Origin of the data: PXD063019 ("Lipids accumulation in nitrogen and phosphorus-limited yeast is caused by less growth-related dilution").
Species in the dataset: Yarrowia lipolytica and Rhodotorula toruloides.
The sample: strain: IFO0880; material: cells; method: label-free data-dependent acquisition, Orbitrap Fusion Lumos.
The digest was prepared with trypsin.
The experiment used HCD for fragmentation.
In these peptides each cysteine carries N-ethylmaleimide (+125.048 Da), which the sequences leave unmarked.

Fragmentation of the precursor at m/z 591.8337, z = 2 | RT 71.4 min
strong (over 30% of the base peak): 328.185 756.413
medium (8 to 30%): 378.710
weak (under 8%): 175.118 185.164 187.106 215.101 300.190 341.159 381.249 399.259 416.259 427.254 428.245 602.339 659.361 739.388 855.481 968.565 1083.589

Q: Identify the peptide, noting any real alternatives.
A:
1. VDLVPGWVAAR (confidence 99%)

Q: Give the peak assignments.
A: y1 (175.12), a2 (187.11), b2 (215.10), a3 (300.19), b3 (328.19), internal-PGW (341.16), y7^2+ (378.71), a4 (399.26), y4 (416.26), b4 (427.25), y8^2+ (428.25), y5 (602.34), y6 (659.36), y7-NH3 (739.39), y7 (756.41), y8 (855.48), y9 (968.57), y10 (1083.59)